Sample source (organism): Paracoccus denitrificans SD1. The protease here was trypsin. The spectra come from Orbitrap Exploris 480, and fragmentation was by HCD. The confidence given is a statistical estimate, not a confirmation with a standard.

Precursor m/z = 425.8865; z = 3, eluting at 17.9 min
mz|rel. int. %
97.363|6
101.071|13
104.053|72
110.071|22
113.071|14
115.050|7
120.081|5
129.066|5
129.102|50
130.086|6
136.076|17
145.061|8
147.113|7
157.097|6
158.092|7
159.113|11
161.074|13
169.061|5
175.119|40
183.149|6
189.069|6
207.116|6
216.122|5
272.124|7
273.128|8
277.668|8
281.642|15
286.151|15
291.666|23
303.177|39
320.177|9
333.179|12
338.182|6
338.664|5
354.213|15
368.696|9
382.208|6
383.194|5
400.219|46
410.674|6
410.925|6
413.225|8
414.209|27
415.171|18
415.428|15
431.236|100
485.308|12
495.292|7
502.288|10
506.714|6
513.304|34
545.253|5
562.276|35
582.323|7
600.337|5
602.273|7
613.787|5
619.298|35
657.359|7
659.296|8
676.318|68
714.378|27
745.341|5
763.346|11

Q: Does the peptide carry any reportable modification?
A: No, there is none to report.

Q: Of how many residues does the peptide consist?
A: 12 residues long.

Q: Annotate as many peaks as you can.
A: {"y1": 175.119, "y2": 303.177, "y3": 431.236, "y3^2": 216.122, "y4": 562.276, "y4^2": 281.642, "y5": 619.298, "y6": 676.318, "y6^2": 338.664, "y7": 763.346, "b4": 400.219, "b5": 513.304, "b6": 600.337, "b7": 657.359, "b8": 714.378, "y1-17": 158.092, "y2-17": 286.151, "y3-18": 413.225, "y3-17": 414.209, "y4-17": 545.253, "y4-17^2": 273.128, "y5-17": 602.273, "y6-17": 659.296, "y7-18": 745.341, "b4-18": 382.208, "b4-17": 383.194, "b5-18": 495.292, "b6-18": 582.323, "b6-18^2": 291.666, "b7-18^2": 320.177, "a5": 485.308, "int GG": 115.050, "int VG-28": 129.102, "int SG": 145.061, "int VG": 157.097, "int GM-28": 161.074, "int GM": 189.069, "int VGD": 272.124, "Imm-Q": 101.071, "Imm-M": 104.053}

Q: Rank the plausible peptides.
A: KVGDLSGGMQQR (99%)

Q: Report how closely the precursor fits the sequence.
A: Theory gives m/z 425.8873; the error is then -1.9 ppm.

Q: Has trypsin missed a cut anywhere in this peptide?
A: 1; cleavage was missed after K1.

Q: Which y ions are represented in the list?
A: y1, y2, y3, y4, y5, y6 and y7.